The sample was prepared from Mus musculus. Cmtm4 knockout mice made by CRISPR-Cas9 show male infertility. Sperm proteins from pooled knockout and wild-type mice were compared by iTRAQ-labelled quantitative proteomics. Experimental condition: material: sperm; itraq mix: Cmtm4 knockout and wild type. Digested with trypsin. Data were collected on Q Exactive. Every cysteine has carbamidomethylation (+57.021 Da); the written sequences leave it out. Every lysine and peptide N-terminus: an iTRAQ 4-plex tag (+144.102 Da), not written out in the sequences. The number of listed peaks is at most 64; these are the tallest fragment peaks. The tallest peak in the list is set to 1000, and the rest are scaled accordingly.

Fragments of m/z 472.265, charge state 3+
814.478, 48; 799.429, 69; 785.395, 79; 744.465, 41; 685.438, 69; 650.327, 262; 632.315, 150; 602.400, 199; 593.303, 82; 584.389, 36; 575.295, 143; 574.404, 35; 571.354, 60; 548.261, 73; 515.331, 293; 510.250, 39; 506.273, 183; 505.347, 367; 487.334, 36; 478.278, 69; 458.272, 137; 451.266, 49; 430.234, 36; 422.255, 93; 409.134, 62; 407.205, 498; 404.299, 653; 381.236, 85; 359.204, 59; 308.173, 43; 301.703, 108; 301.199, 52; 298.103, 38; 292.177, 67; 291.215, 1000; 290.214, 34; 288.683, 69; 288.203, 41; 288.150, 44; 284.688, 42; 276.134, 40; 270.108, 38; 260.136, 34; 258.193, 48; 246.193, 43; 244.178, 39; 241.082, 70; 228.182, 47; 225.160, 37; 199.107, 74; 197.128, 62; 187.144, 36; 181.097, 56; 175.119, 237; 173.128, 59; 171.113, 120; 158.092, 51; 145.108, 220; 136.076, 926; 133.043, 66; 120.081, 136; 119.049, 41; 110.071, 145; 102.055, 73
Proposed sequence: FDVSGYPTIK - 0.50; else FDVSGYPTLK - 0.50
Peak annotations (best match):
120.08 → F immonium
136.08 → Y immonium
145.11 → intact tag
171.11 → PT-CO internal
181.10 → PT-H2O internal
199.11 → PT internal
291.22 → y1
292.18 → b1
301.70 → y4²⁺
404.30 → y2
407.21 → b2
478.28 → a3
487.33 → y3-H2O
505.35 → y3
506.27 → b3
575.30 → b4-H2O
584.39 → y4-H2O
593.30 → b4
602.40 → y4
632.32 → b5-H2O
650.33 → b5